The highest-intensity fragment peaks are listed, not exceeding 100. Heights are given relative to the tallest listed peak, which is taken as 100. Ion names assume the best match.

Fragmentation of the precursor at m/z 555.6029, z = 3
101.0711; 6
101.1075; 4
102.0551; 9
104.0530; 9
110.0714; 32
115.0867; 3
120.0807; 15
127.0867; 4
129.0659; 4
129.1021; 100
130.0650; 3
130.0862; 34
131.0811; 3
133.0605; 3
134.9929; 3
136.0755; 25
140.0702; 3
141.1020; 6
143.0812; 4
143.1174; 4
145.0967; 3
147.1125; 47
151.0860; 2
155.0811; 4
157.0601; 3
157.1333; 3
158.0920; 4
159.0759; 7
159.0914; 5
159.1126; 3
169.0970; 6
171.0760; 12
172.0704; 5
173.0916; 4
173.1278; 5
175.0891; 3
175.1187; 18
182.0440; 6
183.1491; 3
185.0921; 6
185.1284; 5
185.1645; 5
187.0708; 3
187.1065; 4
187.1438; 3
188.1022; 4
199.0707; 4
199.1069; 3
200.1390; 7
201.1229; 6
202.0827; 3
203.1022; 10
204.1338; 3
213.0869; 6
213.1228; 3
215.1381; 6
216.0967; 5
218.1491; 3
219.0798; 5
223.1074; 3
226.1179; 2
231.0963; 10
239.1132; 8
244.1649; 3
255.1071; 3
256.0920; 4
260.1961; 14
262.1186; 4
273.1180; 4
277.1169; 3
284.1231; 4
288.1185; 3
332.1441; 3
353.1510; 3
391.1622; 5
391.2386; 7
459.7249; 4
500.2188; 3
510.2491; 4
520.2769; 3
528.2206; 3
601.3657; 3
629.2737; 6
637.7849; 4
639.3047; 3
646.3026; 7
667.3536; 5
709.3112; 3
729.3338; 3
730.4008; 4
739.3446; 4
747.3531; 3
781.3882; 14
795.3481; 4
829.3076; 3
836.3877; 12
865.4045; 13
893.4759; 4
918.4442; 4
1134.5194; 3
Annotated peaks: 147.1125 is y1; 260.1961 is y2; 391.2386 is y3; 520.2769 is y4; 667.3536 is y5; 781.3882 is y6; 918.4442 is y7; 459.7249 is y7^2; 510.2491 is y8^2; 1134.5194 is y9; 646.3026 is b6; 747.3531 is b7; 637.7849 is b11^2; 129.1021 is y1-18; 130.0862 is y1-17; 709.3112 is y12-18^2; 213.1228 is b2-17; 629.2737 is b6-17; 729.3338 is b7-18; 101.1075 is a1; 288.1185 is int(TAD); 332.1441 is int(TET); 391.1622 is int(NFE); 528.2206 is int(HNFE); 102.0551 is immonium E; 104.0530 is immonium M; 110.0714 is immonium H; 120.0807 is immonium F
Leading candidate: KTETADTHNFEMLK
Confidence: 99%
Mods: none; Elemental formula: C71H113N19O25S; Calculated mass: 1663.7876 Da; Mass error: -0.4 ppm; Intensity explained: 49%; Bond coverage: 9 of 13; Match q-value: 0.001; Protein: Reverse transcriptase Ty1/copia-type domain-containing protein (PCOR1329_LOCUS67118, A0ABN9WKJ1)

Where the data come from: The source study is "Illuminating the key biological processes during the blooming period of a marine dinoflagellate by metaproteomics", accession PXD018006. The sample analysed here came from Prorocentrum donghaiense. Sample details: material: cells (field phytoplankton); setting: coastal sea, dinoflagellate bloom area; extract: tryptic peptides, high-pH reversed-phase fraction. The proteins had been digested by trypsin. Mass spectrometer Q Exactive HF, fragmentation HCD.